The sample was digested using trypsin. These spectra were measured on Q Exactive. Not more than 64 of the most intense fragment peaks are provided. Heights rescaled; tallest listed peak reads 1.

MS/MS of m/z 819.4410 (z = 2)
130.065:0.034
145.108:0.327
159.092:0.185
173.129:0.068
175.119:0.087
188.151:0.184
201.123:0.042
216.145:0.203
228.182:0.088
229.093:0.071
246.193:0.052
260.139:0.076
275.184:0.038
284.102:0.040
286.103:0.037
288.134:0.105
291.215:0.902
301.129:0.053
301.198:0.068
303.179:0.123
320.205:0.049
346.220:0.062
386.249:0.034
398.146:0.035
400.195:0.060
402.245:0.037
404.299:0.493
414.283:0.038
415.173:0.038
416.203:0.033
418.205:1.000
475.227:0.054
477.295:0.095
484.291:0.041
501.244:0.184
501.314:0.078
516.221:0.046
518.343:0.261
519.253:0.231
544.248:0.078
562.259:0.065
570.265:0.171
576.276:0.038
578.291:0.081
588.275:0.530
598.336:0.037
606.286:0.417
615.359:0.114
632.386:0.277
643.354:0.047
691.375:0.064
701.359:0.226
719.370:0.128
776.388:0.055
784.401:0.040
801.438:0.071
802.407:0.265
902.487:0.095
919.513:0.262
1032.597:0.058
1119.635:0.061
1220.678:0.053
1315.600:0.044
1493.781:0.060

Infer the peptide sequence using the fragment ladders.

The neutral mass of the precursor (m/z 819.4410, 2+) is 1636.867 Da.

Here is the y series, read from the C-terminus and starting from water plus a proton (19.018):
y1 291.215: +272.197 = K(+144.10)
y2 404.299: +113.084 = L/I
y3 518.343: +114.044 = N
y4 632.386: +114.043 = N
y6 919.513: +287.127 = tentatively M + R, or T + W, order unknown
y7 1032.597: +113.084 = L/I
y8 1119.635: +87.038 = S
y9 1220.678: +101.043 = T
Mass difference, last y ion to MH+: 417.20 = tentatively S + W, after taking off the terminal +144.10, order unknown

b ladder from the N-terminus, baseline proton = 1.007:
b1 216.145: +215.138 = A with the terminal +144.10
b2 303.179: +87.034 = S
b3 418.205: +115.026 = D
b4 519.253: +101.048 = T
b5 606.286: +87.033 = S
b6 719.370: +113.084 = L/I

From these steps alone: (itraq4)-ASDTSL(287.127 Da)NNLK(itraq4). Any L could be I.

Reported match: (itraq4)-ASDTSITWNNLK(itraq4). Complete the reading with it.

TW weighs 287.127, for the gap of 287.127.
The peptide's calculated mass is 1636.866 Da.

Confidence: secure
Fragment ions: 145.108 cleaved tag | 159.092 W immonium | 173.129 SI-28 internal | 188.151 a1 | 201.123 SI internal | 216.145 b1 | 229.093 NN internal | 260.139 TW-28 internal | 275.184 a2 | 288.134 TW internal | 291.215 y1 | 301.129 WN internal | 303.179 b2 | 400.195 b3-18 | 404.299 y2 | 415.173 WNN internal | 418.205 b3 | 501.244 b4-18 | 501.314 y3-17 | 516.221 TWNN internal | 518.343 y3 | 519.253 b4 | 578.291 a5 | 588.275 b5-18 | 606.286 b5 | 615.359 y4-17 | 632.386 y4 | 691.375 a6 | 701.359 b6-18 | 719.370 b6 | 801.438 y5-17 | 802.407 b7-18 | 902.487 y6-17 | 919.513 y6 | 1032.597 y7 | 1119.635 y8 | 1220.678 y9